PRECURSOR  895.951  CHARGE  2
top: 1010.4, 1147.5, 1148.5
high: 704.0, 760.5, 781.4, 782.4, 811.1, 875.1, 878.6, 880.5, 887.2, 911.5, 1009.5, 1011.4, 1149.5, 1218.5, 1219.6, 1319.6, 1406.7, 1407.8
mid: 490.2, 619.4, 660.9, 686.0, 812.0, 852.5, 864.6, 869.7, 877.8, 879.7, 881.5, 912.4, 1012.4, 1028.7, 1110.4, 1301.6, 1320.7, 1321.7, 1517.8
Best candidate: GITISTAHVEYESEVR
Probability correct: 99%
Modified residues: none | Molecular formula: C77H123N21O28 | Explained intensity: 79% | Backbone bonds with an ion: 12 of 15 | Neutral mass: 1789.887 Da | Residues the ladder does not order: G1-I2, S13-E14, V15-R16
Peak labels: 490.2 (y(4)), 619.4 (y(5)), 704.0 (y(12)++), 760.5 (y(13)++), 781.4 (b(8)), 782.4 (y(6)), 811.1 (y(14)++), 852.5 (a(9)), 880.5 (b(9)), 881.5 (b(9) M+1), 887.2 (precursor-H2O++), 911.5 (y(7)), 912.4 (y(7) M+1), 1009.5 (b(10)), 1010.4 (y(8)), 1011.4 (y(8) M+1), 1147.5 (y(9)), 1148.5 (y(9) M+1), 1218.5 (y(10)), 1219.6 (y(10) M+1), 1301.6 (b(12)), 1319.6 (y(11)), 1320.7 (y(11) M+1), 1406.7 (y(12)), 1407.8 (y(12) M+1), 1517.8 (b(14))

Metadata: Species in the dataset: Bathymodiolus thermophilus and Bathymodiolus azoricus. Recorded for this sample: material: gill tissue. Enzymatic digestion was performed using trypsin. Expect fragment mass errors of up to 0.5 m/z.